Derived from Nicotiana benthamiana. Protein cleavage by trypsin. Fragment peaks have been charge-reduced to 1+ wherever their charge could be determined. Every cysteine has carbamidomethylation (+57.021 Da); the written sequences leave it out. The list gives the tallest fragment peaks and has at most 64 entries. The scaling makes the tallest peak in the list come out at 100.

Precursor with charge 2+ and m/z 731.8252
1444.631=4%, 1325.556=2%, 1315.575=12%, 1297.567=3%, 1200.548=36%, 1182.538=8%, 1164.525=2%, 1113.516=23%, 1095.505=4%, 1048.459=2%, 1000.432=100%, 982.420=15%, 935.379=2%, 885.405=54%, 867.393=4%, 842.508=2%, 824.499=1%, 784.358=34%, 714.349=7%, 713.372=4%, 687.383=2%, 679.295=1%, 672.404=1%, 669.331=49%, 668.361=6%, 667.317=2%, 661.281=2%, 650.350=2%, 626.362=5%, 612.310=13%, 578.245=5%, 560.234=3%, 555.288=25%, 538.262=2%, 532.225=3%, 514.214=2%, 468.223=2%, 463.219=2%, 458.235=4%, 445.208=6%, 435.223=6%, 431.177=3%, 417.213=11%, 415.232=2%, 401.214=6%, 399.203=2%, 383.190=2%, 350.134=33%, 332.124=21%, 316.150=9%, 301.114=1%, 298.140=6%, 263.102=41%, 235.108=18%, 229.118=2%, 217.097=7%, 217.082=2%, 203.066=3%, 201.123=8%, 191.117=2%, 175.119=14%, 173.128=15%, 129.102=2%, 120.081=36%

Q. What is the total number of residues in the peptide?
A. A total of 14 residues.

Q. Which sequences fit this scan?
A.
- FDSLDTDGGPGPER (confidence 0.99)

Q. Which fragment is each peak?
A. 120.081 (immonium F), 173.128 (int(SL-CO)), 175.119 (y1), 201.123 (int(SL)), 203.066 (int(DS)), 217.082 (int(DT)), 229.118 (int(LD)), 235.108 (a2), 263.102 (b2), 298.140 (int(DSL-H2O)), 316.150 (int(DSL)), 332.124 (b3-H2O), 350.134 (b3), 401.214 (y3), 431.177 (int(DSLD)), 435.223 (a4), 445.208 (b4-H2O), 458.235 (y4), 463.219 (b4), 538.262 (y5-NH3), 555.288 (y5), 560.234 (b5-H2O), 578.245 (b5), 612.310 (y6), 661.281 (b6-H2O), 669.331 (y7), 679.295 (b6), 784.358 (y8), 867.393 (y9-H2O), 885.405 (y9), 982.420 (y10-H2O), 1000.432 (y10), 1095.505 (y11-H2O), 1113.516 (y11), 1182.538 (y12-H2O), 1200.548 (y12), 1297.567 (y13-H2O), 1315.575 (y13)

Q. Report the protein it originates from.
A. RNA-binding protein 8A-like (LOC104237955, A0A1U7XUA7, Nicotiana sylvestris), residues 71 to 84; the same sequence is also encoded elsewhere (other genes: 1).

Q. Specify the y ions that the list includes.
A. y1, y3, y4, y5, y6, y7, y8, y9, y10, y11, y12 and y13.

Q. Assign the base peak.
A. Assignment for m/z 1000.432: y10, i.e. the last 10 residues (DTDGGPGPER), charge 1+.

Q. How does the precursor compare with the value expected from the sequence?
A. The computed m/z is 731.8259; the error is therefore -0.9 ppm.